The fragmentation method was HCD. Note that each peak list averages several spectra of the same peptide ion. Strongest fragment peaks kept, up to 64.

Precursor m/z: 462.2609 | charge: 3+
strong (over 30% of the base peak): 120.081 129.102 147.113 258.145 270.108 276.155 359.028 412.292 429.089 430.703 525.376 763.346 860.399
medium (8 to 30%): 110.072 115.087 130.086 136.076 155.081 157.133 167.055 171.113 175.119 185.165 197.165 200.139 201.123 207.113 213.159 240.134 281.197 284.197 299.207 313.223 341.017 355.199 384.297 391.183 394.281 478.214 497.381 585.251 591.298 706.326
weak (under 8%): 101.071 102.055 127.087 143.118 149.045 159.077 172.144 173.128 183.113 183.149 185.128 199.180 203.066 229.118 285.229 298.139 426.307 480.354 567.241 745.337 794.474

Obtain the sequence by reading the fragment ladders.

With a charge of 3+, the precursor at m/z 462.2609 amounts to 1383.761 Da as a neutral molecule.

y series, read from the C-terminus, beginning at water plus a proton (19.018):
y1 147.113: +128.095 = K
y2 276.155: +129.042 = E
y3 391.183: +115.028 = D
y4 478.214: +87.031 = S
y5 591.298: +113.084 = L/I
y6 706.326: +115.028 = D
y7 763.346: +57.020 = G
y8 860.399: +97.053 = P
Delta mass, final y ion to intact peptide (MH+): 524.37 = unidentified residues

b ions in order from the N-terminus, measured from a proton (1.007):
b2 200.139: +199.132 = tentatively A + K, order unknown
b3 299.207: +99.068 = V
b4 412.292: +113.085 = L/I
b5 525.376: +113.084 = L/I
b 794.474: +269.098 = unidentified residues

From these steps alone: {199.132}VLLPGDLSDEK. Read L as L or I.

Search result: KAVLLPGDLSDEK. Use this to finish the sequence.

199.132: KA, 199.132 by calculation
Calculated mass 1383.761 Da; observed 1383.761 Da.

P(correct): 99%
Assignments:
102.055,imm. E
127.087,int(PG-28)
129.102,y1-18
130.086,y1-17
143.118,int(AV-28)
147.113,y1
155.081,int(PG)
171.113,int(AV)
172.144,a2
173.128,int(LS-28)
183.113,b2-17
185.165,int(VL-28)
200.139,b2
201.123,int(LS)
203.066,int(SD)
213.159,int(VL)
229.118,int(DL)
258.145,y2-18
270.108,int(PGD)
276.155,y2
281.197,b3-18
284.197,int(AVL)
299.207,b3
384.297,a4
391.183,y3
394.281,b4-18
412.292,b4
430.703,y8^2
478.214,y4
497.381,a5
525.376,b5
585.251,int(PGDLSD)
591.298,y5
706.326,y6
745.337,y7-18
763.346,y7
794.474,b8
860.399,y8